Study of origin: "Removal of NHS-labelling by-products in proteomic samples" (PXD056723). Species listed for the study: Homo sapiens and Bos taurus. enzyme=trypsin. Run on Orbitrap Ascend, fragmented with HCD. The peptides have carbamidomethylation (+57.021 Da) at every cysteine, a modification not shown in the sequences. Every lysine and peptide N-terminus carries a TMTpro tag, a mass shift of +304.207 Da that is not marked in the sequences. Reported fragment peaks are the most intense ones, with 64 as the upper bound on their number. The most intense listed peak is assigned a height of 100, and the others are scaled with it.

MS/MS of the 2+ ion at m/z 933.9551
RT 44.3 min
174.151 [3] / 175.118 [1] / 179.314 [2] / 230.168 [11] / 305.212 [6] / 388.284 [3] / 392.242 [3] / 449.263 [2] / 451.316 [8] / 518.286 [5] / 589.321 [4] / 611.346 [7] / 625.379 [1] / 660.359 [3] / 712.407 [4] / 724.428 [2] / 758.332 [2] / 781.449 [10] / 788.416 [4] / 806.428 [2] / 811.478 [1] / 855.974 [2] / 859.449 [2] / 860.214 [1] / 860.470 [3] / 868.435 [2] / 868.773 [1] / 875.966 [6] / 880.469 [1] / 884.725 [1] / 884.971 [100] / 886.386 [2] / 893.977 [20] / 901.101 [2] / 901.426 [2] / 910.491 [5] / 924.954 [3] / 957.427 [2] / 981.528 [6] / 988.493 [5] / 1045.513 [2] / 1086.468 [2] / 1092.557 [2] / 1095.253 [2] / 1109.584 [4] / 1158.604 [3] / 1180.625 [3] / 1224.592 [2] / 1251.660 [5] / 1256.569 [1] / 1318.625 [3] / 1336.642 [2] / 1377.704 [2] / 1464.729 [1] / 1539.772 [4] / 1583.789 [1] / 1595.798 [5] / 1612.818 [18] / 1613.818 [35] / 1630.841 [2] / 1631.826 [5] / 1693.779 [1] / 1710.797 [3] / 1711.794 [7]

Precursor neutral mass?
Neutral mass = 2 × (m/z − 1.00728) = 1865.896 Da.

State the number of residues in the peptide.
12 residues.

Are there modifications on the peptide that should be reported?
Yes. Reportable: phosphorylation on S3.

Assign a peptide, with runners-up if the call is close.
SGS[Phospho]AAQAEGLCK (prob. 99%)

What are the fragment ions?
451.32 y1, 611.35 y2, 724.43 y3, 781.45 y4, 910.49 y5, 981.53 y6, 1109.58 y7, 1180.63 y8, 1251.66 y9, 392.24 b1, 449.26 b2, 758.33 b5, 886.39 b6, 957.43 b7, 1086.47 b8, 1256.57 b10, 1092.56 y7-NH3, 1377.70 y11-H3PO4, 518.29 b3-H3PO4, 589.32 b4-H3PO4, 660.36 b5-H3PO4, 788.42 b6-H3PO4, 859.45 b7-H3PO4, 988.49 b8-H3PO4, 1045.51 b9-H3PO4, 1158.60 b10-H3PO4, 1318.63 b11-H3PO4, 884.97 p-H3PO4++, 924.95 p-H2O++, 305.21 cleaved tag

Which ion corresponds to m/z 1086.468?
The peak at m/z 1086.468 is the ion b8, which here means the first 8 residues (SGSAAQAE), charge 1+.